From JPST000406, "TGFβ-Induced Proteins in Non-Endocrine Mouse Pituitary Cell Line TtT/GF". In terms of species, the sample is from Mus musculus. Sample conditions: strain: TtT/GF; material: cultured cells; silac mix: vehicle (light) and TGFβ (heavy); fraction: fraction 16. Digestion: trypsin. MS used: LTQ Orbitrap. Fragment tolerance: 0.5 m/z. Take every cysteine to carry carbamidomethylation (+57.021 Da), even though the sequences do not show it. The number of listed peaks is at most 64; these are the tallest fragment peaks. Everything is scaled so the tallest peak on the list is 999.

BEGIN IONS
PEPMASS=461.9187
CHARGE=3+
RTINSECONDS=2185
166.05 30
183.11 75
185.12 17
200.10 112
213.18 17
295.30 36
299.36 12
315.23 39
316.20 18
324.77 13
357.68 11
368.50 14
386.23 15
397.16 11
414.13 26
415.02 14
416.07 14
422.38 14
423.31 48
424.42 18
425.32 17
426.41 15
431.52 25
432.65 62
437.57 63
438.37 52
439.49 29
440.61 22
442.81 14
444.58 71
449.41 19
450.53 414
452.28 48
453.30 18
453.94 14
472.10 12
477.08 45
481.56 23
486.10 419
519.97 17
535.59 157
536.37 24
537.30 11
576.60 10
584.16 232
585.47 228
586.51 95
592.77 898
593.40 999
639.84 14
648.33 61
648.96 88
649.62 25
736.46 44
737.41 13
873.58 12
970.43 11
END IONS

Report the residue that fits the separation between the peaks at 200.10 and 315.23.
The residue matching the gap of 115.13 is aspartate (D), residue mass 115.03.

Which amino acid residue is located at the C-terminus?
Arginine, i.e. R.

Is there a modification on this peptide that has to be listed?
Yes, namely a heavy SILAC label on R13.

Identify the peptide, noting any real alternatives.
  AQDVPHSLLQGGR(+6.02)	0.99

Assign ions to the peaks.
183.11 b2-NH3; 200.10 b2; 295.30 y3; 315.23 b3; 414.13 b4; 423.31 y4; 424.42 y4 13C; 437.57 y8++; 481.56 b9++; 486.10 y9++; 535.59 y10++; 584.16 y11-H2O++ or y11-NH3++; 592.77 y11++; 648.33 b6; 649.62 y6; 736.46 y7; 737.41 y7 13C

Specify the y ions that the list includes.
y3, y4, y6, y7, y8, y9, y10 and y11.

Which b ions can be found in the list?
b2, b3, b4, b6 and b9.

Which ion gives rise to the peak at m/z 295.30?
The ion y3 gives the peak at m/z 295.30; it corresponds to the last 3 residues (GGR), charge 1+.